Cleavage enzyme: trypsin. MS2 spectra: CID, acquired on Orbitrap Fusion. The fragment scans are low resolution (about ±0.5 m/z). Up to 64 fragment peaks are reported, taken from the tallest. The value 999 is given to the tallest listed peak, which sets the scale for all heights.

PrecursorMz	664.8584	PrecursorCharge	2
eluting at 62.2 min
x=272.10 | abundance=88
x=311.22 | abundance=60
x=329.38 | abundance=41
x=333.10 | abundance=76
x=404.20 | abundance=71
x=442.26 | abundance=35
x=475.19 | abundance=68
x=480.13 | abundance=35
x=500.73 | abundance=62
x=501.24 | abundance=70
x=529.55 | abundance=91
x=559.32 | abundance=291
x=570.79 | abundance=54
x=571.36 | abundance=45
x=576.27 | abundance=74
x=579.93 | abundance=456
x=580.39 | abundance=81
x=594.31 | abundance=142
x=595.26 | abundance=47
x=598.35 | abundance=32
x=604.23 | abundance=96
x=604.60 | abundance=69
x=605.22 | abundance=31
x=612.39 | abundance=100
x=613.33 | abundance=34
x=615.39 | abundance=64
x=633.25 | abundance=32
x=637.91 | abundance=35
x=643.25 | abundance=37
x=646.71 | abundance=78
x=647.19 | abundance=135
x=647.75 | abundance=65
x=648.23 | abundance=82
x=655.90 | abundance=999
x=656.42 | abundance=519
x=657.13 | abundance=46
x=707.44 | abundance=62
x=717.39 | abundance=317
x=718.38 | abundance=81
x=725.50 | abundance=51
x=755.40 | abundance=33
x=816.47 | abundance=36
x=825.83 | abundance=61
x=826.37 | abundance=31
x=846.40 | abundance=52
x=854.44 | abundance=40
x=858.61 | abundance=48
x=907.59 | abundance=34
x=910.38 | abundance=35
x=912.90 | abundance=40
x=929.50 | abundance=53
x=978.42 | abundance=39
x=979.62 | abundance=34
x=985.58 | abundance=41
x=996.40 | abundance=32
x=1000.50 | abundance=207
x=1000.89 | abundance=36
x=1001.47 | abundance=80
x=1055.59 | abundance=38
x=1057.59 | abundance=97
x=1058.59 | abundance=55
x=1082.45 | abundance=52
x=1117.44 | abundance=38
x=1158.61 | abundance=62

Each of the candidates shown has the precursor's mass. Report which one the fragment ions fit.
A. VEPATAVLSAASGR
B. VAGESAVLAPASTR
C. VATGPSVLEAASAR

Which one? C, VATGPSVLEAASAR. b and y ions with a match: 1 for A, 3 for B and 19 for C.

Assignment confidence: firm
Annotated peaks: 655.90: prec-H2O^2+, 579.93: y(12)^2+, 717.39: y(7), 1000.50: y(10), 594.31: b(7)-H2O, 612.39: b(7), 1057.59: y(11), 604.23: y(6), 529.55: y(11)^2+, 272.10: b(3), 718.38: y(7) isotope, 333.10: y(3), 404.20: y(4), 475.19: y(5), 615.39: y(13)^2+, 707.44: b(8)-H2O, 500.73: y(10)^2+, 1158.61: y(12), 311.22: b(4)-H2O, 1058.59: y(11) isotope, 725.50: b(8), 595.26: b(7)-H2O isotope, 854.44: b(9), 978.42: b(11)-H2O, 816.47: y(8), 613.33: b(7) isotope